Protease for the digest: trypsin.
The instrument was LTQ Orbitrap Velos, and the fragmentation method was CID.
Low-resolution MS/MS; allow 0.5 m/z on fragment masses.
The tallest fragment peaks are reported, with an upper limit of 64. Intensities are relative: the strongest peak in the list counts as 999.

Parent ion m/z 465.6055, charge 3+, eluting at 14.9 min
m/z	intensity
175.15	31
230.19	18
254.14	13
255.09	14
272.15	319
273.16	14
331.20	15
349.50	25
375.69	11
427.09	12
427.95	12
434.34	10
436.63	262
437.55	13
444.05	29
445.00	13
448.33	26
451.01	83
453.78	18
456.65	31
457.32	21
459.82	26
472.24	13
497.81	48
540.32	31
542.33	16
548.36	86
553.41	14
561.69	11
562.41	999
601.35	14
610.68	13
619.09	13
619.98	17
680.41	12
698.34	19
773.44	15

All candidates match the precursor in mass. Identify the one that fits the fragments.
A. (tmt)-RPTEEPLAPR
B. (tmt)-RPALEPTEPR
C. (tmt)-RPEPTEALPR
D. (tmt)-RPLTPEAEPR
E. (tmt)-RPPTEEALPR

D
The number of matched b and y ions is 6 for A, 6 for B, 5 for C, 10 for D and 5 for E.

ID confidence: firm
Marked peaks: 175.15 is y1 | 272.15 is y2 | 456.65 is y8^2 | 497.81 is b7^2 | 562.41 is b8^2 | 459.82 is precursor-H2O^3